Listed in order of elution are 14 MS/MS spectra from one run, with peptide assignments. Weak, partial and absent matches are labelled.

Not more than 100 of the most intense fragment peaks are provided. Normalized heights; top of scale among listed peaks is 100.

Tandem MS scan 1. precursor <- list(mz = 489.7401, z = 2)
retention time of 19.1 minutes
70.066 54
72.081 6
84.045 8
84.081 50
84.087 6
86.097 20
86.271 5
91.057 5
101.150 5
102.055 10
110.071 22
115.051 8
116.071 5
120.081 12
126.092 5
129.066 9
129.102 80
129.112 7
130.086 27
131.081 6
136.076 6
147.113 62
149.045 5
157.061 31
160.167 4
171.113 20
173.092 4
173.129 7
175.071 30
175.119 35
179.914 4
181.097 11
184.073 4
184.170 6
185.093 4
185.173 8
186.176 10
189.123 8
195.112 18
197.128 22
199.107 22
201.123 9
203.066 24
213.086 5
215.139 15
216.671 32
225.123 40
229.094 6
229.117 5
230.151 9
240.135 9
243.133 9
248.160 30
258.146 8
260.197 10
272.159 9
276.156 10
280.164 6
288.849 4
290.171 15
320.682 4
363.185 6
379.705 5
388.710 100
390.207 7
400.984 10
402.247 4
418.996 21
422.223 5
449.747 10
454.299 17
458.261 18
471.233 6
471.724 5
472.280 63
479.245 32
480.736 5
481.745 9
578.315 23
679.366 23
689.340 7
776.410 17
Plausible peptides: {"SDPTVGSSTK": "confident"}
Mods: none
Protein: RNA-binding protein 47 (Rbm47, Q91WT8)
Interpreted peaks:
70.066,immonium P
72.081,immonium V
84.081,immonium K-NH3
129.102,y1-H2O
130.086,y1-NH3
147.113,y1
175.071,a2
203.066,b2
230.151,y2-H2O
240.135,internal TVG-H2O
248.160,y2
258.146,internal TVG
379.705,y8-H2O++
388.710,y8++
422.223,y4
479.245,y5
480.736,p-H2O++
578.315,y6
679.366,y7
776.410,y8

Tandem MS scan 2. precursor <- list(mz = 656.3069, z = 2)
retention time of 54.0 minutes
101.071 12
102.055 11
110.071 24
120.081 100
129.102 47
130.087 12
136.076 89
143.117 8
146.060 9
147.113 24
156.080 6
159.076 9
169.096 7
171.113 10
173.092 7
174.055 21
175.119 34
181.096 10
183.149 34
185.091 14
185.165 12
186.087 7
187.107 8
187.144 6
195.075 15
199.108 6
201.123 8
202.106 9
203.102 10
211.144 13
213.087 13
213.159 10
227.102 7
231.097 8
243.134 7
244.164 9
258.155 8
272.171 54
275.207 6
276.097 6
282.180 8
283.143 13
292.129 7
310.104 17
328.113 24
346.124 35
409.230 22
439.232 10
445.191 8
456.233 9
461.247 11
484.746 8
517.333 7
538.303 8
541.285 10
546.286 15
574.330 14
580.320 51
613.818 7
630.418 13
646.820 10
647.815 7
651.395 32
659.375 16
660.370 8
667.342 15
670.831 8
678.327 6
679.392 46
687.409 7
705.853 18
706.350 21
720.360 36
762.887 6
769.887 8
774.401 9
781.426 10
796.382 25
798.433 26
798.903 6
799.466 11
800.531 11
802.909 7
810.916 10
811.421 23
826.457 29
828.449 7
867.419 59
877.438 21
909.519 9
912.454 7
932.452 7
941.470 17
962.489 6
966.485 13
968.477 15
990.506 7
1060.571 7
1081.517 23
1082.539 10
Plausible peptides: {"[+42.0106]-STDVAEEVYTR": "likely"}
Interpreted peaks:
102.055,a1
136.076,immonium Y
175.119,y1
203.102,a2
213.087,b2-H2O
231.097,b2
258.155,y2-H2O
328.113,b3-H2O
346.124,b3
439.232,y3
445.191,b4
538.303,y4
667.342,y5
796.382,y6
867.419,y7
966.485,y8
1081.517,y9

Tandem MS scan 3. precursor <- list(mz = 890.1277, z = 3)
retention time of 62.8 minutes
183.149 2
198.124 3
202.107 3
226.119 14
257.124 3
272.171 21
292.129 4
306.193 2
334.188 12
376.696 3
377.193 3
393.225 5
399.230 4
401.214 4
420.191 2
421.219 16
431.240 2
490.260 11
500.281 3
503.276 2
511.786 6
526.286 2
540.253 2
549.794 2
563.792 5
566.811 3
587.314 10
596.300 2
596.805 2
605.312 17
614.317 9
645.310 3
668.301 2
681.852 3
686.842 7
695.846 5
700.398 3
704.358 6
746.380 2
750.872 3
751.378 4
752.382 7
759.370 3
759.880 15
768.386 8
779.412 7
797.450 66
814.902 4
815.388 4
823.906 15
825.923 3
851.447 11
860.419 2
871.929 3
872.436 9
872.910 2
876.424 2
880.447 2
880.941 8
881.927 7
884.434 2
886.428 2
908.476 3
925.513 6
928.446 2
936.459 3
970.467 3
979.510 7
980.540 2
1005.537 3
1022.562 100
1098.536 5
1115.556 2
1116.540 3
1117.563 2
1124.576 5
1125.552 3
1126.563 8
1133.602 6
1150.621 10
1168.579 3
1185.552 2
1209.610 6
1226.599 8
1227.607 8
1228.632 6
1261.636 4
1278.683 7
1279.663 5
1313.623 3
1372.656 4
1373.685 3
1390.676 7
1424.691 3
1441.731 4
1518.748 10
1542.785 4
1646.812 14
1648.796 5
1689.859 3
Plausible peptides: {"[+26.0157]-LGHSPPHVQFTYQQPQPLSVEPR": "likely"}
Interpreted peaks:
198.124,internal QP-CO
202.107,b4-H2O++
226.119,internal QP
257.124,internal QQ
272.171,y2
292.129,internal YQ
306.193,a3
334.188,b3
376.696,b7++
393.225,a4
399.230,y7++
401.214,y3
420.191,internal YQQ
421.219,b4
431.240,internal PPHV
490.260,b9++
500.281,y4
503.276,y9-NH3++
511.786,y9++
526.286,internal PLSVE
563.792,b10++
566.811,y10-H2O++
587.314,y5
605.312,b11-H2O++
614.317,b11++
686.842,b12-H2O++
695.846,b12++
700.398,y6
750.872,b13-H2O++
751.378,b13-H2O++ isotope
752.382,b7
759.880,b13++
797.450,y7
814.902,b14-H2O++
815.388,b14-NH3++
823.906,b14++
851.447,b8
872.436,b15++
908.476,y8-NH3
925.513,y8
936.459,b16++
979.510,b9
1005.537,y9-NH3
1022.562,y9
1124.576,y19++
1133.602,y10-NH3
1150.621,y10
1209.610,b11-H2O
1278.683,y11
1390.676,b12
1441.731,y12
1518.748,b13
1542.785,y13
1646.812,b14
1689.859,y14

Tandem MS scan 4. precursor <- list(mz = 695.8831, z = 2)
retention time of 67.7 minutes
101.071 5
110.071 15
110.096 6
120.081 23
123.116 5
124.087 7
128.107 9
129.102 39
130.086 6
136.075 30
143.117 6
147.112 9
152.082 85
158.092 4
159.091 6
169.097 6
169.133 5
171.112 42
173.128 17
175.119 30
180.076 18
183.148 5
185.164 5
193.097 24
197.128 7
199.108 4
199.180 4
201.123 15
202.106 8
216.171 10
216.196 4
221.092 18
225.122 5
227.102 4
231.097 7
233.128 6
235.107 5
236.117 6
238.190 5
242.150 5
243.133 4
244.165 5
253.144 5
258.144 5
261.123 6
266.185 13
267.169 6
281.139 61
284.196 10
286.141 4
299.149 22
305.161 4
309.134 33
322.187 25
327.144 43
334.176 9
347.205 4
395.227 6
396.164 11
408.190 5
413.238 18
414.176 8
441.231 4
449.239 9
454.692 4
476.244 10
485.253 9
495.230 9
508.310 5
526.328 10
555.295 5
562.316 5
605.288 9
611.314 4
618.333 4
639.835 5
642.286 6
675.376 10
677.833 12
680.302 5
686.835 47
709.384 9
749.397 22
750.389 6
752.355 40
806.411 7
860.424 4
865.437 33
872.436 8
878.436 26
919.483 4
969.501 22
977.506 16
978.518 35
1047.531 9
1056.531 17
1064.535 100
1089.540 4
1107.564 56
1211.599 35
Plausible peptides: {"[+42.0106]-LKELIFEETAR": "probable"}
Mods: acetylation on the N-terminus
Protein: Mitogen-activated protein kinase 1 (Mapk1, P63085)
Interpreted peaks:
120.081,immonium F
128.107,a1
158.092,y1-NH3
175.119,y1
266.185,b2-H2O
267.169,b2-NH3
284.196,b2
347.205,y3
395.227,b3-H2O
413.238,b3
476.244,y4
508.310,b4-H2O
526.328,b4
605.288,y5
618.333,y10++
752.355,y6
865.437,y7
978.518,y8
1107.564,y9

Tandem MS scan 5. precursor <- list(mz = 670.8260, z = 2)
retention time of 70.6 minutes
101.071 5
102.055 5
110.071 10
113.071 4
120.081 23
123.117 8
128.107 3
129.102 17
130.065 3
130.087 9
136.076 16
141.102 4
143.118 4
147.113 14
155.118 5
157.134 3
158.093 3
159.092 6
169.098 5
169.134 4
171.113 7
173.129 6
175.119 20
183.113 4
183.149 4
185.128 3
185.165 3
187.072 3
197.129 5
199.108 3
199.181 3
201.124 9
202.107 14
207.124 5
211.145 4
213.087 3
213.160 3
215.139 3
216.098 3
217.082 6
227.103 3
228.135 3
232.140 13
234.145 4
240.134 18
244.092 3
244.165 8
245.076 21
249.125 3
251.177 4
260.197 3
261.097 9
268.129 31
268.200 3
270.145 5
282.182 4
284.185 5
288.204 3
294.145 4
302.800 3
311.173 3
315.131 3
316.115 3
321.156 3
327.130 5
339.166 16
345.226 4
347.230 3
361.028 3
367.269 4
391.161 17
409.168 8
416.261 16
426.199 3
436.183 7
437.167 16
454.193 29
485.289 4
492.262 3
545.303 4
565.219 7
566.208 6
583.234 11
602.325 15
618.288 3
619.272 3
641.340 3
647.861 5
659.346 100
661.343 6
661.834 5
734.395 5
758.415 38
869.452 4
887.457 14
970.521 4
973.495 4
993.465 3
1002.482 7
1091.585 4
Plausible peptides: {"[+27.9949]-VNPDEVGGEALGR": "probable"}
Mods: formylation on the N-terminus
Interpreted peaks:
102.055,immonium E
143.118,internal LG-CO
157.134,internal AL-CO
158.093,y1-NH3
171.113,internal LG
175.119,y1
185.128,internal AL
187.072,internal GE
213.087,internal PD
217.082,internal DE-CO
232.140,y2
244.092,internal GGE
245.076,internal DE
311.173,a3
315.131,internal GGEA
321.156,b3-H2O
327.130,internal NPD
339.166,b3
345.226,y3
416.261,y4
426.199,a4
436.183,b4-H2O
437.167,b4-NH3
454.193,b4
545.303,y5
565.219,b5-H2O
566.208,b5-NH3
583.234,b5
602.325,y6
641.340,y7-H2O
659.346,y7
758.415,y8
869.452,y9-H2O
887.457,y9
1002.482,y10

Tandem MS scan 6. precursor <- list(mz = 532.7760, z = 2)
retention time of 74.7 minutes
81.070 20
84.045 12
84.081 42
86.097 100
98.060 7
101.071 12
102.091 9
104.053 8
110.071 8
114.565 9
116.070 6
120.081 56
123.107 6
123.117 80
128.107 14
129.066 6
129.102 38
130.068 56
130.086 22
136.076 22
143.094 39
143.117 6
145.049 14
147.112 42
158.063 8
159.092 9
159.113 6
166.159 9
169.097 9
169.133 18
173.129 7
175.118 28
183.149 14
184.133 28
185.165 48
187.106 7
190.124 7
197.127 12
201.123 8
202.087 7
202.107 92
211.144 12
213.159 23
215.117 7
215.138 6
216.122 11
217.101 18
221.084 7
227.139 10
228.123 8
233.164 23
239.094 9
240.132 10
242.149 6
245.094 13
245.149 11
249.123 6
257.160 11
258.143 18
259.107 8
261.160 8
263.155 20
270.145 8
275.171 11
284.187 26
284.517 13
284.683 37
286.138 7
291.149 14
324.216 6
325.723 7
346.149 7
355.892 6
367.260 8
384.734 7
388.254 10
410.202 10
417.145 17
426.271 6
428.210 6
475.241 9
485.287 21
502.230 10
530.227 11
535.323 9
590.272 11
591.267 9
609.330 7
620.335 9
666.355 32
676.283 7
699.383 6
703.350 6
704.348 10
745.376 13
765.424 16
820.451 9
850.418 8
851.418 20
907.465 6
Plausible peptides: {"[+26.0157]-MSDGLFLQK": "likely"}
Interpreted peaks:
84.045,immonium Q-NH3
84.081,immonium K-NH3
86.097,immonium L/I
101.071,immonium Q
104.053,immonium M
120.081,immonium F
129.102,y1-H2O
130.068,a1
130.086,y1-NH3
147.112,y1
158.063,b1
217.101,a2
245.094,b2
257.160,y2-H2O
258.143,y2-NH3
275.171,y2
286.138,internal DGL
388.254,y3
417.145,b4
502.230,a5
530.227,b5
535.323,y4
820.451,y7

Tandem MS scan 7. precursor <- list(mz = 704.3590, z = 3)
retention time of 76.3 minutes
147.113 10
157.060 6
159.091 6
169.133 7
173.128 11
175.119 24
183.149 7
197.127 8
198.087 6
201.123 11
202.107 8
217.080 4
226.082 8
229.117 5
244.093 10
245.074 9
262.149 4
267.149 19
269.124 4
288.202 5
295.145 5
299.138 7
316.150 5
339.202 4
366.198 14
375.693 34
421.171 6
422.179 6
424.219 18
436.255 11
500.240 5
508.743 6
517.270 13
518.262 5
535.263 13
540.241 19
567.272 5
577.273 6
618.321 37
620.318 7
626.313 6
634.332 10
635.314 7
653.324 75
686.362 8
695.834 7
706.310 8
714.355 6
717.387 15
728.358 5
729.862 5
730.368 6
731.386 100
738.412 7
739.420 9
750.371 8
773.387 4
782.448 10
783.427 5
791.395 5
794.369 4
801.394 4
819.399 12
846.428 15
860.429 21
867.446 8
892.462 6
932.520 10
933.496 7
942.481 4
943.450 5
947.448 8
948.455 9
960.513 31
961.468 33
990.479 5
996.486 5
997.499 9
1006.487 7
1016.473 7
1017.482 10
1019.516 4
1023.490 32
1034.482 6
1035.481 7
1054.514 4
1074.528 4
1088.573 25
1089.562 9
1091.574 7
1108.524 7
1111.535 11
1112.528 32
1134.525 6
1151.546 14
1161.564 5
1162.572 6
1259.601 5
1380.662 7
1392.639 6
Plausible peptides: {"[+42.0106]-ERPDLPPIQYEPVLC[+57.0215]SR": "possible"}
Interpreted peaks:
169.133,internal PV-CO
175.119,y1
197.127,internal PV
201.123,internal DL-CO
229.117,internal DL
262.149,y2
339.202,internal PIQ
366.198,y6++
375.693,b6++
421.171,internal QYE
422.179,y3
424.219,b7++
436.255,internal PPIQ
535.263,y4
540.241,b4
567.272,y9-H2O++
626.313,b10++
634.332,y5
635.314,b5-H2O
653.324,b5
714.355,y6-NH3
728.358,internal PPIQYE
730.368,b12-H2O++
731.386,y6
750.371,b6
860.429,y7
892.462,y15++
932.520,a8
960.513,b8
1023.490,y8
1088.573,b9
1134.525,y9-NH3
1151.546,y9
1380.662,b11

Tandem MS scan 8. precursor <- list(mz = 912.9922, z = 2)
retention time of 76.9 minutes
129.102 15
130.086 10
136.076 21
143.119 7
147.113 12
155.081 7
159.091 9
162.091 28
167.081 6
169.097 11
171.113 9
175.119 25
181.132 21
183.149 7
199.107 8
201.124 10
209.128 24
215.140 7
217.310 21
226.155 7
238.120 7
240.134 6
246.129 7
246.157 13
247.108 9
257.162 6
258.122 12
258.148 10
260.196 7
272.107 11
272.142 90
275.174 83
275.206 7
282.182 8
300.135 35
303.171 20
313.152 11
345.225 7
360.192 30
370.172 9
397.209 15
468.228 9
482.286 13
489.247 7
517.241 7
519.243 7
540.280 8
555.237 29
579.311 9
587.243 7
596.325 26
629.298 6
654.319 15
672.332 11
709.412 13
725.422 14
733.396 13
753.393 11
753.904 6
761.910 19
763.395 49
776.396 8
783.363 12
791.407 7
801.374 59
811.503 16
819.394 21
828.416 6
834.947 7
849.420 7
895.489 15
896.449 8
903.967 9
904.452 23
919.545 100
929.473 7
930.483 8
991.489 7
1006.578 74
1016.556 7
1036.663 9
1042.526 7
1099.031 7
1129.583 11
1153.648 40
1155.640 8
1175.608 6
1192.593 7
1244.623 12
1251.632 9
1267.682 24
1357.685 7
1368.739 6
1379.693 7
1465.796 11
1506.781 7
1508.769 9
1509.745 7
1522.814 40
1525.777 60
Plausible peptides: {"[+26.0157]-LYGPTNFSPIINHVAR": "likely"}
Interpreted peaks:
136.076,immonium Y
175.119,y1
246.157,y2
275.174,a2
303.171,b2
313.152,internal PTN
345.225,y3
360.192,b3
370.172,internal GPTN
482.286,y4
540.280,b5-H2O
596.325,y5
654.319,b6-H2O
672.332,b6
709.412,y6
733.396,y13++
753.393,y14-NH3++
761.910,y14++
791.407,a7
819.394,b7
919.545,y8
1006.578,y9
1153.648,y10
1267.682,y11
1368.739,y12
1465.796,y13
1522.814,y14

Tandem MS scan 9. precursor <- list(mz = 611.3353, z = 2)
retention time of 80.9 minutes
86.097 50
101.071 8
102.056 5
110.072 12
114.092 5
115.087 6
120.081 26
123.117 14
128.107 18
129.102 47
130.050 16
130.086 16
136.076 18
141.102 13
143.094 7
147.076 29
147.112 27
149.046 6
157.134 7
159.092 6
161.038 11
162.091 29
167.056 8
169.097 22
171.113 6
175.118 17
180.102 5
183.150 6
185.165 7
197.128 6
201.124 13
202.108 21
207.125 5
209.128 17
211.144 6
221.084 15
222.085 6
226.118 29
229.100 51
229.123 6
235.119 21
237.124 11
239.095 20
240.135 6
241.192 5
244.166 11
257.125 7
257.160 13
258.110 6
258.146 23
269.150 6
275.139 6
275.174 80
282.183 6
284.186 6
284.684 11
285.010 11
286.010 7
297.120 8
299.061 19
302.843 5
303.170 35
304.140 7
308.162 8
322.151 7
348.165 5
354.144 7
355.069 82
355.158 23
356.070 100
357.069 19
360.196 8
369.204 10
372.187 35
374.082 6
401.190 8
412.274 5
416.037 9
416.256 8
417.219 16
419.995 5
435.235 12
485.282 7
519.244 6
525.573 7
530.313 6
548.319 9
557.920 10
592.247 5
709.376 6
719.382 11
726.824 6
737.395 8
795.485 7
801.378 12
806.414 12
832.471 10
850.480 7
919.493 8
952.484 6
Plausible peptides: {"[+26.0157]-IYLPHSLPQQ": "likely"}
Interpreted peaks:
86.097,immonium L/I
101.071,immonium Q
110.072,immonium H
130.050,y1-NH3
136.076,immonium Y
147.076,y1
257.125,y2-H2O
258.110,y2-NH3
275.139,y2
275.174,a2
303.170,b2
304.140,internal PHS-H2O
322.151,internal PHS
355.158,y3-NH3
360.196,b6-H2O++
369.204,b6++
372.187,y3
416.256,b3
435.235,internal LPHS
719.382,b6-H2O
737.395,b6
806.414,y7
832.471,b7-H2O
850.480,b7
919.493,y8

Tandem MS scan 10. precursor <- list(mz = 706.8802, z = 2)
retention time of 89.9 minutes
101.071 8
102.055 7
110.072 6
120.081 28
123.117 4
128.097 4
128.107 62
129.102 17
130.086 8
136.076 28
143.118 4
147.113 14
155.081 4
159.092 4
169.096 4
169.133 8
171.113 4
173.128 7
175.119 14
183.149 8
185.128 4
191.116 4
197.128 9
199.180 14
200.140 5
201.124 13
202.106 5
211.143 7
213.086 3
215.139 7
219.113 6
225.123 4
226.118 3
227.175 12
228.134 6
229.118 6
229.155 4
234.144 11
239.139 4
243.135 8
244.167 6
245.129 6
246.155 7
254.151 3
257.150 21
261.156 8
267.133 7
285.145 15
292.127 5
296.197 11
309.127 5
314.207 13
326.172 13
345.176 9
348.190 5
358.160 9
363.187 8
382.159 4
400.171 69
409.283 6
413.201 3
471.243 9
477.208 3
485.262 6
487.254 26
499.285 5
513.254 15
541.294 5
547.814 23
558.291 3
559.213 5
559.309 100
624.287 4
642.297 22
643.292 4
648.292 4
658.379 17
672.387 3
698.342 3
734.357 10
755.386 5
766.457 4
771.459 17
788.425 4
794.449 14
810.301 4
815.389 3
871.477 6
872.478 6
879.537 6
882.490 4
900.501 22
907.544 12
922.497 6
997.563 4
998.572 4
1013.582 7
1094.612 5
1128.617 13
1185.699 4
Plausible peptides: {"[+42.0106]-IEDLELVPVESK": "probable"}
Mods: acetylation on the N-terminus
Protein: Villin-1 (Vil1, Q62468)
Interpreted peaks:
102.055,immonium E
128.107,a1
129.102,y1-H2O
130.086,y1-NH3
147.113,y1
169.133,internal VP-CO
197.128,internal VP
201.124,internal DL-CO
215.139,internal LE-CO
225.123,internal LE-H2O
229.118,internal DL
234.144,y2
243.135,internal LE
257.150,a2
267.133,b2-H2O
285.145,b2
296.197,internal VPV
326.172,internal PVE
345.176,y3-H2O
358.160,internal EDL
363.187,y3
382.159,b3-H2O
400.171,b3
409.283,internal LVPV
413.201,internal PVES
471.243,internal DLEL
485.262,a4
513.254,b4
541.294,y5-H2O
559.309,y5
624.287,b5-H2O
642.297,b5
658.379,y6
755.386,b6
771.459,y7
882.490,y8-H2O
900.501,y8
1013.582,y9
1128.617,y10

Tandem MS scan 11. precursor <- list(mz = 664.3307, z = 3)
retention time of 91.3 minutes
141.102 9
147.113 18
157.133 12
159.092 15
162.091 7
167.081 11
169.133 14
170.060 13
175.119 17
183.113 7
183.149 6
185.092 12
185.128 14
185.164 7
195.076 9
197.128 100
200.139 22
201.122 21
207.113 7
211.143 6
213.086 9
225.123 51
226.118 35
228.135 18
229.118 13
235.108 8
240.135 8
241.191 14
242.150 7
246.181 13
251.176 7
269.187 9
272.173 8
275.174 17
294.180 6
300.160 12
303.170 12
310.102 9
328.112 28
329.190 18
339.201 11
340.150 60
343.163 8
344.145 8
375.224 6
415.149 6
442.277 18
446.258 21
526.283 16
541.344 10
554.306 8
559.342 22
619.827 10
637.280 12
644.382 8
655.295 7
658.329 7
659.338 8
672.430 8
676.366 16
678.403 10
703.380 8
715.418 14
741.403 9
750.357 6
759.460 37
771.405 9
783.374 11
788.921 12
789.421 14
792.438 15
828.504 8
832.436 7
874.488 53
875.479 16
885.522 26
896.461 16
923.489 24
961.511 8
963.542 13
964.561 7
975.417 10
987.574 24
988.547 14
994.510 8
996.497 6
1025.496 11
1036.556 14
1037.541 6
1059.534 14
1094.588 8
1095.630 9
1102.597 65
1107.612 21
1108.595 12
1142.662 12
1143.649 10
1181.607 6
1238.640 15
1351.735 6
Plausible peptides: {"[+26.0157]-EGDSPQLMAIMNHVLGPR": "likely"}
Interpreted peaks:
175.119,y1
185.092,a2
195.076,b2-H2O
213.086,b2
272.173,y2
310.102,b3-H2O
328.112,b3
329.190,y3
339.201,internal PQL
415.149,b4
442.277,y4
541.344,y5
554.306,y10++
619.827,y11++
658.329,p-H2O+++
676.366,y12++
678.403,y6
788.921,y14++
789.421,y14++ isotope
792.438,y7
832.436,y15++
923.489,y8
1036.556,y9
1107.612,y10
1238.640,y11
1351.735,y12

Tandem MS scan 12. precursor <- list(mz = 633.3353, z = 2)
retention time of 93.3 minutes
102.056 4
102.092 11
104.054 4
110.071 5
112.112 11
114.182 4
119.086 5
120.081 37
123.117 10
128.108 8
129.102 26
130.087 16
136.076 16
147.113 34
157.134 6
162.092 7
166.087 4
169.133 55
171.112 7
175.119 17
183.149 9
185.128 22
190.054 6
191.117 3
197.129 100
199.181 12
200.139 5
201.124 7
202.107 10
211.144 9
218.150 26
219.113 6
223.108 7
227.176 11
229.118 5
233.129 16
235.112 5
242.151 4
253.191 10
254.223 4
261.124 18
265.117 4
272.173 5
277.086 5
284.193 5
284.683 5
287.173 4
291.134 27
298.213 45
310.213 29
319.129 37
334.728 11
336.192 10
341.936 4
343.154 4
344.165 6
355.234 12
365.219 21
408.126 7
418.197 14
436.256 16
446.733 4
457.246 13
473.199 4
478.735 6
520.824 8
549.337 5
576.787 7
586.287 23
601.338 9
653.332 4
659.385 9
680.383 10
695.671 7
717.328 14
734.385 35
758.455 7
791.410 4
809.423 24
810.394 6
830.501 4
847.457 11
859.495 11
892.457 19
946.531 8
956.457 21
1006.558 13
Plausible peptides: {"[+26.0157]-LGLM[+15.9949]EMIAFAK": "probable"}
Mods: an acetaldehyde adduct on the N-terminus and oxidation on M4
Interpreted peaks:
102.056,immonium E
104.054,immonium M
112.112,a1
120.081,immonium F
129.102,y1-H2O
130.087,y1-NH3
147.113,y1
157.134,internal IA-CO
169.133,a2
171.112,internal GL
185.128,internal IA
191.117,internal AF-CO
197.129,b2
200.139,y2-H2O
201.124,y2-NH3
218.150,y2
219.113,internal AF
277.086,internal M[+15.9949]E
310.213,b3
365.219,y3
408.126,internal M[+15.9949]EM
436.256,y4
446.733,y8-CH4SO++
457.246,b4
478.735,y8++
549.337,y5
586.287,b5
601.338,p-CH4SO++
653.332,b6-CH4SO
680.383,y6
717.328,b6
791.410,y7-H2O
809.423,y7
892.457,y8-CH4SO
956.457,y8

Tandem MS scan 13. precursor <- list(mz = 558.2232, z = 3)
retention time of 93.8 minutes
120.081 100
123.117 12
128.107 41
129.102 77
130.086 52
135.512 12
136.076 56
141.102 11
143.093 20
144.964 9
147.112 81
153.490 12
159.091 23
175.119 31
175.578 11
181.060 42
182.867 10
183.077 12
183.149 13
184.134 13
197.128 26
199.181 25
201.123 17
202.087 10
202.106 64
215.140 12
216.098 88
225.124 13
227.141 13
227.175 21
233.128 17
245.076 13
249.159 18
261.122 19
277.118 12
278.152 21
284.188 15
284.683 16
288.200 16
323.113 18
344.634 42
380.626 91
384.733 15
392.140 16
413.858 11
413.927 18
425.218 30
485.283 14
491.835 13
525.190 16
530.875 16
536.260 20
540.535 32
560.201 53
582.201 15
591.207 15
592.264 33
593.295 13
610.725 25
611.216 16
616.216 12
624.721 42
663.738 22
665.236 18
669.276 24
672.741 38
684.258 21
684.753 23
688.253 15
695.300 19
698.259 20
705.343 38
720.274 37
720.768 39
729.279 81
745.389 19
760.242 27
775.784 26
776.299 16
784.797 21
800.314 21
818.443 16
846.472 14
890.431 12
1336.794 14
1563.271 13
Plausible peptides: {"SQLYDDLMDEFMK and a calcium ion in place of two protons (+37.947 Da), position not fixed by the fragments": "probable"}
Protein: NAD-dependent malic enzyme, mitochondrial (Me2, Q99KE1)
Interpreted peaks:
120.081,immonium F
129.102,y1-H2O
130.086,y1-NH3
136.076,immonium Y
147.112,y1
216.098,b2
261.122,y2-NH3
278.152,y2
425.218,y3
536.260,y4-H2O
582.201,y9-H2O++
591.207,y9++
663.738,y10-H2O++
669.276,y5
672.741,y10++
720.274,y11-H2O++
720.768,y11-NH3++
729.279,y11++
760.242,b6
784.797,y12-NH3++
800.314,y6

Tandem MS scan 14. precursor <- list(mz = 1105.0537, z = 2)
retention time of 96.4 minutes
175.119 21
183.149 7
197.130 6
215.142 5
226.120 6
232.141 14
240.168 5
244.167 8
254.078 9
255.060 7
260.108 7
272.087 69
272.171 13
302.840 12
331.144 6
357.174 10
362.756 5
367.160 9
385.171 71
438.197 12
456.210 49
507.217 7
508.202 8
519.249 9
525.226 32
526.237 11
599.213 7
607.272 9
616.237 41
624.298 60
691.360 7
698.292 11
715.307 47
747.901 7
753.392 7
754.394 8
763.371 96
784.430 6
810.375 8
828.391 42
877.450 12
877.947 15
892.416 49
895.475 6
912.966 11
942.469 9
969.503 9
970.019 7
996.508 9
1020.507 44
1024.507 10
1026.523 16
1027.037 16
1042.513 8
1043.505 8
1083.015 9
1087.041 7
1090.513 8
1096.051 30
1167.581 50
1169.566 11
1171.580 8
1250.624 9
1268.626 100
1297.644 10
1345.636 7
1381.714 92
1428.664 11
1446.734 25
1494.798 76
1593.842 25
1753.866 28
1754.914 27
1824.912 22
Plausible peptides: {"[+42.0106]-DNIAC[+57.0215]VILTFKEPFGTEGR": "likely"}
Interpreted peaks:
175.119,y1
232.141,y2
254.078,b2-H2O
255.060,b2-NH3
260.108,internal C[+57.0215]V
272.087,b2
331.144,internal AC[+57.0215]V
357.174,a3
367.160,b3-H2O
385.171,b3
438.197,b4-H2O
456.210,b4
519.249,y5
599.213,b5-NH3
616.237,b5
691.360,y12++
698.292,b6-NH3
715.307,b6
747.901,y13++
763.371,y7
810.375,b7-H2O
828.391,b7
877.450,y15++
877.947,y15++ isotope
892.416,y8
912.966,y16++
969.503,y17++
1020.507,y9
1024.507,b9-H2O
1026.523,y18++
1042.513,b9
1096.051,p-H2O++
1167.581,y10
1171.580,b10-H2O
1250.624,y11-H2O
1268.626,y11
1381.714,y12
1446.734,b12
1494.798,y13
1593.842,y14
1753.866,y15
1824.912,y16

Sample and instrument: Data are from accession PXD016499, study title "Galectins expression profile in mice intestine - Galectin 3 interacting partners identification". Sample from Mus musculus. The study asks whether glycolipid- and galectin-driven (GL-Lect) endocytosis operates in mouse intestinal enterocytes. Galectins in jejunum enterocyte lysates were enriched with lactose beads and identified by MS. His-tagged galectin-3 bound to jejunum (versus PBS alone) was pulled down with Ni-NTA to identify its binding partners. Protease used: trypsin. Precursors were fragmented using HCD.